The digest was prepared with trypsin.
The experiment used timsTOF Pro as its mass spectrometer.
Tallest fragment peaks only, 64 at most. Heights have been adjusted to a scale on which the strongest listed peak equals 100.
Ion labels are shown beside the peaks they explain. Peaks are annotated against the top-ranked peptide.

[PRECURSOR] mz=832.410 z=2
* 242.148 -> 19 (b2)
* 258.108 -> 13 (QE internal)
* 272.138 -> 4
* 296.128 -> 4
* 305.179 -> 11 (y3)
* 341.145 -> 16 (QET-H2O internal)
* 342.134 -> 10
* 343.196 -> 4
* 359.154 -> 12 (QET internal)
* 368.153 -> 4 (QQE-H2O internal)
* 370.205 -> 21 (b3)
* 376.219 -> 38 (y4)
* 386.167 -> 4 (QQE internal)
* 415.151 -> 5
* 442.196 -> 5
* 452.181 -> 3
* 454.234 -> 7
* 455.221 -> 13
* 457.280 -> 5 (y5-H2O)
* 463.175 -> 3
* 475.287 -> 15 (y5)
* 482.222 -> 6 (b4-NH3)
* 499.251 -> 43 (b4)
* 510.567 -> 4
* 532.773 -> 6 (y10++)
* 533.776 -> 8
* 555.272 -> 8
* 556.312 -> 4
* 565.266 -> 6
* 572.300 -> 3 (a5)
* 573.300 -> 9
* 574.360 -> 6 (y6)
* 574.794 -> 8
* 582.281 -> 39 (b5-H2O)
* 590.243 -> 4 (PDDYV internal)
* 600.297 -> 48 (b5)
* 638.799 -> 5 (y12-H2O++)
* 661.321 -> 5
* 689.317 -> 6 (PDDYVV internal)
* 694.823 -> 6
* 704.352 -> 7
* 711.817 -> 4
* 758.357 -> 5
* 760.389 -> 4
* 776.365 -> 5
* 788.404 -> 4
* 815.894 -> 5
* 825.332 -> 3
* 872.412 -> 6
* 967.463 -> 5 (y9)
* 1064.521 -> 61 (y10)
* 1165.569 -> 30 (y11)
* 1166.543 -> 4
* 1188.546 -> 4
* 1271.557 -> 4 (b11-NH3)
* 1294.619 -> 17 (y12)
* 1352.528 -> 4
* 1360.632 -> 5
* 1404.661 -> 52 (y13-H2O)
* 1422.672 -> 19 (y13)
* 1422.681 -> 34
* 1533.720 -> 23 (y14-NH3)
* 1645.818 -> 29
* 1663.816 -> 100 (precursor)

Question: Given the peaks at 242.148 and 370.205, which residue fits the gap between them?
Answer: The distance between the peaks is 128.057, which fits the residue mass of glutamine (Q), 128.059.

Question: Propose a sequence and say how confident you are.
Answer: LQQETPDDYVVATGK (confidence 0.99)

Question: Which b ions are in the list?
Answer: b2, b3, b4 and b5.

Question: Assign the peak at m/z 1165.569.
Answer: m/z 1165.569 = y11; the last 11 residues (TPDDYVVATGK), charge 1+.